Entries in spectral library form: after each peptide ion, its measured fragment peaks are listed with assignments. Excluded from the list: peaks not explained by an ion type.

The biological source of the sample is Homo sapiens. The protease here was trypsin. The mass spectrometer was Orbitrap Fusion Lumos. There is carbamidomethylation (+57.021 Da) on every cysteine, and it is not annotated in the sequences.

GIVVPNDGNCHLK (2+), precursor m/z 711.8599
129.102 5 = y1-H2O
130.086 2 = y1-NH3
143.117 23 = a2
147.112 5 = y1
171.112 22 = b2
212.102 4 = internal PN
223.155 3 = internal HL-CO
251.150 2 = internal HL
260.196 5 = y2
270.181 60 = b3
327.130 3 = internal PND
341.254 3 = a4
369.248 4 = b4
397.255 4 = y3
519.227 4 = y9-NH3^2
527.740 31 = y9^2
557.285 2 = y4
671.321 2 = y5
728.350 11 = y6
843.378 9 = y7
957.422 10 = y8
1037.448 9 = y9-NH3
1054.470 100 = y9
1153.534 10 = y10
Match probability: 99%